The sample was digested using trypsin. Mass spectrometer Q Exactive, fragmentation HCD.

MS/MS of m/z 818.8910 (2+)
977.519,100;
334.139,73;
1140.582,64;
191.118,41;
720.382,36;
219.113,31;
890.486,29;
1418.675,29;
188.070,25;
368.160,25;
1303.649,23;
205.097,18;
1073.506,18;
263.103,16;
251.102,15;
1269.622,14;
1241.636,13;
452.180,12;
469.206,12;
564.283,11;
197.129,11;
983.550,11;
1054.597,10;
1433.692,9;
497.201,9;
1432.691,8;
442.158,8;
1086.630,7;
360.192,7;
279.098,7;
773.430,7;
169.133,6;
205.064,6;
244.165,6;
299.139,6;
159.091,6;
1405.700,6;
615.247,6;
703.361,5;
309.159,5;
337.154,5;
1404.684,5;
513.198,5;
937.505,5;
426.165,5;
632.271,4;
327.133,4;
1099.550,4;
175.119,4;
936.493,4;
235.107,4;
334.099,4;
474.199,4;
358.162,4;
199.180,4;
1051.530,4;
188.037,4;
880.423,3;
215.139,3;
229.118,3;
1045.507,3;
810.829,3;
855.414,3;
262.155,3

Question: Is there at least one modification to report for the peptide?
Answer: Nope.

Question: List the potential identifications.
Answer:
#1 AFDYYSAVRPVYW [99%]

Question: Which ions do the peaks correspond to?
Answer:
Imm-W	159.091
internal PV-CO	169.133
a2+	191.118
internal PV	197.129
y1+	205.097
b2+	219.113
internal FD-CO	235.107
internal YS	251.102
internal FD	263.103
internal DY	279.098
internal YY-CO	299.139
internal YY	327.133
b3+	334.139
internal PVY	360.192
y2+	368.160
internal FDY	426.165
internal DYY	442.158
a4+	469.206
b4+	497.201
y4+	564.283
y5-NH3+	703.361
y5+	720.382
y7+	890.486
y8+	977.519
a9+	1045.507
b9+	1073.506
y9+	1140.582
a11+	1241.636
b11+	1269.622
y10+	1303.649
a12+	1404.684
y11+	1418.675
b12+	1432.691
b12+ iso1	1433.692

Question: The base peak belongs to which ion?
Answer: The m/z 977.519 peak is y8+, meaning the last 8 residues (SAVRPVYW), charge 1+.

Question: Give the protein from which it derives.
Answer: Isocitrate dehydrogenase [NADP] (icd, O67480), residues 131 to 143.

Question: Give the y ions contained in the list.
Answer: y1, y2, y4, y5, y7, y8, y9, y10 and y11.